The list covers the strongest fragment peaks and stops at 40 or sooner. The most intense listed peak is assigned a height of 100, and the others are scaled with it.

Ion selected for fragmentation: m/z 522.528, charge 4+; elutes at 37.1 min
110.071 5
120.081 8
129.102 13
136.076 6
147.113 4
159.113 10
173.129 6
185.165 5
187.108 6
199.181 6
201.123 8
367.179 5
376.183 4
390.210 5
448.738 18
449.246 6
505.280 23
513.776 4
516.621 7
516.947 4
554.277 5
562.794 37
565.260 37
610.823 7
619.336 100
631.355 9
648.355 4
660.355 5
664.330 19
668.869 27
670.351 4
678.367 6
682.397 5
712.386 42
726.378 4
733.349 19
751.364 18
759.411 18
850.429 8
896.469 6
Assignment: KSFSDVSVLDLHQQLQSR
Est. probability: 0.99
Alternative assignments: nothing close
Matched intensity: 82%
Cleavages seen: 10 of 17
Measured neutral mass: 2086.083 Da
What each peak is: 110.071 (Imm-H) | 120.081 (Imm-F) | 159.113 (int. VS-CO) | 187.108 (int. VS) | 367.179 (b7-H2O(2+)) | 376.183 (b7(2+)) | 390.210 (y3) | 448.738 (y7(2+)) | 505.280 (y8(2+)) | 554.277 (y9-NH3(2+)) | 562.794 (y9(2+)) | 565.260 (b5) | 610.823 (y10-NH3(2+)) | 619.336 (y10(2+)) | 631.355 (y5) | 660.355 (y11-NH3(2+)) | 664.330 (b6) | 668.869 (y11(2+)) | 712.386 (y12(2+)) | 733.349 (b7-H2O) | 751.364 (b7) | 759.411 (y6) | 850.429 (b8) | 896.469 (y7)

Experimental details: Sample details: run type: standard. Fragmentation method: HCD. Source: synthetic peptides.